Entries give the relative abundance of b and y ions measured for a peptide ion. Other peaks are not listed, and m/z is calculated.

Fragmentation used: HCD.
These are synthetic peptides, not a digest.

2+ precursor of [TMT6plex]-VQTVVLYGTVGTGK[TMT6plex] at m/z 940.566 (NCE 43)
329.239	83	b1
376.276	26	y1
433.297	38	y2
457.297	82	b2
534.345	19	y3
558.345	100	b3
591.366	49	y4
657.413	90	b4
690.435	20	y5
756.482	66	b5
791.482	8	y6
848.504	26	y7
869.566	28	b6
1011.567	13	y8
1032.629	5	b7
1089.651	4	b8
1124.651	11	y9
1223.720	5	y10

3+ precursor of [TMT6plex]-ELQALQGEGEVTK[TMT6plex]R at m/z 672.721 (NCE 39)
175.119	25	y1
266.692	2	y2++
317.216	1	y3++
359.213	34	b1
366.750	17	y4++
431.271	1	y5++
459.782	29	y6++
472.297	20	b2
524.303	2	y7++
532.377	1	y2
552.814	8	y8++
600.355	39	b3
616.843	9	y9++
633.424	5	y3
671.393	55	b4
673.385	100	y10++
708.904	12	y11++
732.493	3	y4
772.933	9	y12++
784.477	20	b5
829.475	12	y13++
912.535	9	b6
918.557	8	y6
921.522	12	b13++
969.557	4	b7
1047.600	3	y7
1098.599	4	b8
1104.621	11	y8
1232.680	4	y9
1284.663	2	b10
1345.764	3	y10
1416.801	2	y11

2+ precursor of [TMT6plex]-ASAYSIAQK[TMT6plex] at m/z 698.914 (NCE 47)
301.207	82	b1
376.276	62	y1
388.239	98	b2
459.276	100	b3
504.334	29	y2
575.371	40	y3
622.340	66	b4
688.456	7	y4
709.372	80	b5
775.488	11	y5
822.456	16	b6
893.493	11	b7
938.551	3	y6
1021.552	3	b8
1096.620	2	y8

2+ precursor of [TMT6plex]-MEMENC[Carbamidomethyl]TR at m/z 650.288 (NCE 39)
175.119	100	y1
276.167	26	y2
361.211	44	b1
436.197	16	y3
490.253	99	b2
550.240	75	y4
621.294	80	b3
679.283	17	y5
750.336	100	b4
810.323	58	y6
864.379	68	b5
939.366	49	y7
1024.410	20	b6

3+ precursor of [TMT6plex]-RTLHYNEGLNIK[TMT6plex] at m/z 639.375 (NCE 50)
193.639	8	b1++
244.163	15	b2++
300.705	7	b3++
369.235	71	b4++
376.276	100	y1
386.271	29	b1
450.766	12	b5++
487.319	17	b2
489.360	28	y2
507.788	26	b6++
508.801	5	y7++
572.309	8	b7++
600.403	32	b3
600.820	13	b8++
603.403	20	y3
715.404	4	y10++
737.462	20	b4
773.508	4	y5
1014.568	5	b6

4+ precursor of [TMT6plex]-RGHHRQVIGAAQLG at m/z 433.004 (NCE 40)
189.123	29	y2
334.528	26	b6+++
359.209	10	b4++
367.551	24	b7+++
386.271	12	b1
405.246	14	b8+++
424.253	49	b9+++
437.259	26	b5++
447.932	12	b10+++
501.289	24	b6++
550.823	19	b7++
580.352	16	b3
607.365	9	b8++
635.876	100	b9++
671.394	29	b10++
706.913	6	b11++

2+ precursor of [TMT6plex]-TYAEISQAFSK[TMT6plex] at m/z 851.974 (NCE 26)
331.218	51	b1
376.276	38	y1
463.308	54	y2
494.281	41	b2
565.318	38	b3
610.376	48	y3
681.413	44	y4
694.361	82	b4
807.445	76	b5
809.472	33	y5
894.477	28	b6
896.504	100	y6
1009.588	40	y7
1022.536	26	b7
1093.573	35	b8
1138.631	29	y8
1209.668	28	y9
1240.641	27	b9
1327.673	12	b10
1372.731	33	y10

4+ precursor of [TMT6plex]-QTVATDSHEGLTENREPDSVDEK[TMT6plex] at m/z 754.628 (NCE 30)
358.229	8	b1
376.276	15	y1
459.276	7	b2
505.318	28	y2
509.766	3	y7++
535.277	26	b8++
558.345	13	b3
599.799	38	b9++
620.345	20	y3
628.309	24	b10++
629.382	11	b4
652.338	3	y9++
666.662	2	b16+++
684.852	8	b11++
695.341	13	y16+++
709.360	18	y10++
724.352	24	y17+++
730.430	6	b5
735.375	3	b12++
737.356	19	b18+++
766.366	4	b19+++
773.881	10	y11++
799.389	2	b20+++
799.897	5	b13++
806.446	29	y5
820.056	3	y20+++
824.405	32	y12++
837.731	5	b21+++
845.457	64	b6
880.746	1	b22+++
880.947	15	y13++
886.761	2	y22+++
909.458	100	y14++
921.473	2	y6
932.489	53	b7
973.979	65	y15++
999.490	3	b16++
1018.525	15	y7
1042.508	8	y16++
1069.548	2	b8
1086.024	2	y17++
1105.530	4	b18++
1147.568	5	y8
1149.046	2	b19++
1229.580	2	y20++

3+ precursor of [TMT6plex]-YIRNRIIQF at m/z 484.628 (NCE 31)
166.086	100	y1
294.145	12	y2
331.713	35	b3++
388.734	12	b4++
466.785	35	b5++
506.318	29	b2
523.327	24	b6++
530.325	18	y8++
579.869	76	b7++
643.898	41	b8++
676.414	12	y5
790.457	29	y6

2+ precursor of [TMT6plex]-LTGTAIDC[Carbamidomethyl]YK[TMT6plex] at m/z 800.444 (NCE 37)
343.254	84	b1
376.276	61	y1
444.302	40	b2
501.323	21	b3
539.339	30	y2
602.371	44	b4
673.408	58	b5
699.370	100	y3
786.492	27	b6
814.397	55	y4
901.519	78	b7
927.481	27	y5
998.518	22	y6
1061.550	14	b8
1099.566	10	y7
1156.587	21	y8
1224.613	7	b9
1257.635	44	y9

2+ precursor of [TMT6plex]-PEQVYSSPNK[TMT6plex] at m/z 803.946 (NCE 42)
376.276	80	y1
456.266	71	b2
490.319	15	y2
584.324	98	b3
587.371	100	y3
674.403	40	y4
683.393	57	b4
761.435	24	y5
846.456	30	b5
924.499	26	y6
933.488	28	b6
1020.520	16	b7